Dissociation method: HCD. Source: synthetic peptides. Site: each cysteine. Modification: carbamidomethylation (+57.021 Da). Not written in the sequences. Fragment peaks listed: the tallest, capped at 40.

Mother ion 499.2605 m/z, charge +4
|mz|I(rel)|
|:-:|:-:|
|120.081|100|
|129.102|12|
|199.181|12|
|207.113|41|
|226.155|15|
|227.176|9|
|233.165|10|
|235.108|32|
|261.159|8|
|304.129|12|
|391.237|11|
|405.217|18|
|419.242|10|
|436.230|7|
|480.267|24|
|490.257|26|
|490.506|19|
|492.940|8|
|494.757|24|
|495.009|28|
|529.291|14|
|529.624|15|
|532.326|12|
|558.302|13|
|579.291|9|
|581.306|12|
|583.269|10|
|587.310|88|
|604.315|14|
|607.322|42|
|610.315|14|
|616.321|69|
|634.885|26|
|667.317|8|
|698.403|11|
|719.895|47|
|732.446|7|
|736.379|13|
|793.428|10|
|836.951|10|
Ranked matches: {"FSSSFPKPPSSFGLHPFK": "high"}
Modifications: none; Calculated mass: 1993.0098 Da; Precursor mass error: +1.6 ppm; Bonds covered: 8 of 17; Stretches of unproven order: P6-K7, P8-F12, G13-H15, P16-K18
Peak labels: immonium F 120.081, y1-18 129.102, a2 207.113, internal PK 226.155, b2 235.108, b3-18 304.129, y3 391.237, y11(3+) 405.217, y13(3+) 480.267, prec-18(4+) 494.757, prec-18(4+) 13C 495.009, y14(3+) 529.291, y14(3+) 13C 529.624, y15(3+) 558.302, y16(3+) 587.310, y11(2+) 607.322, y17(3+) 616.321, y6 698.403, y13(2+) 719.895, y14(2+) 793.428, y15(2+) 836.951